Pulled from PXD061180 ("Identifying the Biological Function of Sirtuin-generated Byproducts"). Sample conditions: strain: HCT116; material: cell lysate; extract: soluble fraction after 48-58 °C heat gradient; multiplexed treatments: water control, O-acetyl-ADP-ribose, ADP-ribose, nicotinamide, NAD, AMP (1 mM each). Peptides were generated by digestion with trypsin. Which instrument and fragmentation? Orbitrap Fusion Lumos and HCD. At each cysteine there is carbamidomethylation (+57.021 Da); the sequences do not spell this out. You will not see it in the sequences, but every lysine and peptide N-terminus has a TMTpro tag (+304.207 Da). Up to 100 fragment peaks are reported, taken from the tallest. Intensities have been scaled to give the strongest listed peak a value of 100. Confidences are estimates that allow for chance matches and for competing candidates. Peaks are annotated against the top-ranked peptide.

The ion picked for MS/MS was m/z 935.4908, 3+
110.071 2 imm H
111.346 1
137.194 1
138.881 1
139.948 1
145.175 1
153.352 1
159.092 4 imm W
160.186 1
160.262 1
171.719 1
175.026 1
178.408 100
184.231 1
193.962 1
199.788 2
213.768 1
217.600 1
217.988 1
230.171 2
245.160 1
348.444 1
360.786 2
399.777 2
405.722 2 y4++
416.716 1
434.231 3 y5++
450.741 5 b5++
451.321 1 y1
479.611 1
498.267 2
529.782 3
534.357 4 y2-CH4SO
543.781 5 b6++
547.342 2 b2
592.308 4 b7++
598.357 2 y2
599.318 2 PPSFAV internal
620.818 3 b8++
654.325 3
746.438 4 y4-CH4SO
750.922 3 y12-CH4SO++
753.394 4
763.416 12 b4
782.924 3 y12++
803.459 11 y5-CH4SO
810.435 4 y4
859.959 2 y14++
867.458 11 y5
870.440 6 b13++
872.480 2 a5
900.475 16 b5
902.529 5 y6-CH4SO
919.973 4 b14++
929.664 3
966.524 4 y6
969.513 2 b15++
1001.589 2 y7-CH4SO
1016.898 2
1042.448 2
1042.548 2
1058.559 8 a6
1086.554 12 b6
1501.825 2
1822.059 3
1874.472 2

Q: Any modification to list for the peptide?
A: Affirmative: oxidation on M19.

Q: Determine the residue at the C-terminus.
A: K, that is, lysine.

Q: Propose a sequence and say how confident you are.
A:
1. IETDHWPGPPSFAVVGPDM(+15.99)K - 0.99

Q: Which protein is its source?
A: Actin-binding LIM protein 1 (ABLIM1, O14639), residues 564 to 583.

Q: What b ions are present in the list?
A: b2, b4, b5, b6, b7, b8, b13, b14 and b15.

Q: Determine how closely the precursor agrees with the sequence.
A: The error is +0.2 ppm, given a calculated m/z of 935.4906.

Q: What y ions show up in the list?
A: y1, y2, y4, y5, y6, y12 and y14.